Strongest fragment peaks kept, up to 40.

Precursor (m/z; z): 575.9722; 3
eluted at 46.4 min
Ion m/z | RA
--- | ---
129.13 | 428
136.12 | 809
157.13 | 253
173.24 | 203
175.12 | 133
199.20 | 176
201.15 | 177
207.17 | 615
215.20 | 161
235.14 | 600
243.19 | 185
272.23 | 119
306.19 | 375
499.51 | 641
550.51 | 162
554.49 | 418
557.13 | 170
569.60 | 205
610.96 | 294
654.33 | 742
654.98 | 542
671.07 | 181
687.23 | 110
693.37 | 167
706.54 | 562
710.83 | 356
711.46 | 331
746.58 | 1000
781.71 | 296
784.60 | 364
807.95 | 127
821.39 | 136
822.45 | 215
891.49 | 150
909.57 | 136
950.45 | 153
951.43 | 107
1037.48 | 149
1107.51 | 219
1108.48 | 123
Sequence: YAALSLSETSLTEKGR (near certain, 99%)
Error: +0.2 ppm | Bonds covered: 8 of 15 | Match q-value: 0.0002 | From protein: Apical junction component 1 homolog (Ajm1, A2AJA9) | Protein positions: 503-518 | Precursor neutral mass: 1724.895 Da
Assignments:
mz,ion
136.12,imm(Y)
157.13,y1-H2O
175.12,y1
207.17,a2
215.20,y2-NH3
235.14,b2
306.19,b3
554.49,y10++
610.96,y11++
654.33,y12++
706.54,b7
710.83,y13++
746.58,y14++
891.49,y8
1107.51,y10
1108.48,y10 iso1

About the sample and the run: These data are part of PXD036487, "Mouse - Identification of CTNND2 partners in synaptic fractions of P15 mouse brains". Sample origin: Mus musculus. Brain subcellular fractionation gave CHAPS-solubilised synaptic membranes; co-IP used anti-CTNND2 or IgG cross-linked to protein G magnetic beads; on-bead trypsin/LysC digestion; C18 StageTip desalting; LC-MS/MS on an Orbitrap Fusion. Experimental condition: strain: Swiss; material: brain synaptic membrane fraction; time: postnatal day 15. The protein sample was treated with trypsin for digestion. Instrument: Orbitrap Fusion; fragmentation: HCD. MS2 resolution: low (0.5 m/z tolerance).